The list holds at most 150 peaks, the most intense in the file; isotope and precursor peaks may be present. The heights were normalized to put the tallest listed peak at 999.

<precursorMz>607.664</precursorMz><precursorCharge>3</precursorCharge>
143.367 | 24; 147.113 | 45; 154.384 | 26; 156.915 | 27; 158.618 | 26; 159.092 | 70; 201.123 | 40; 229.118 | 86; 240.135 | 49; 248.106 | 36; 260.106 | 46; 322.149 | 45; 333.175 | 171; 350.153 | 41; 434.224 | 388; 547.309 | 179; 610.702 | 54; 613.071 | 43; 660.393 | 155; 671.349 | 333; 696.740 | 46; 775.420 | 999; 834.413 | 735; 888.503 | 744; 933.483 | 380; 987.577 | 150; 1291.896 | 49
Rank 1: KQDIWYVIDLLTGEK
How sure: very strong, 99%
Elemental formula: C85H133N19O25; Explained intensity: 91%; Protein match: Serine/threonine-protein kinase/endoribonuclease IRE1 (ERN1, O75460); Residues: 121-135
Matched peaks: 147.113 [y1], 159.092 [Imm-W], 201.123 [internal-DI-CO], 229.118 [internal-DI], 240.135 [b2-NH3], 333.175 [y3], 434.224 [y4], 547.309 [y5], 660.393 [y6], 671.349 [b5], 775.420 [y7], 834.413 [b6], 888.503 [y8], 933.483 [b7], 987.577 [y9]

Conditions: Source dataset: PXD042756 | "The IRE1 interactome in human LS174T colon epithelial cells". Material from Homo sapiens was analysed. Experimental condition: strain: LS174T; material: colon epithelial cell line. Digestion of the proteins employed trypsin. Instrument of acquisition: Q Exactive. Charge deconvolution was applied to those fragments whose charge was readable.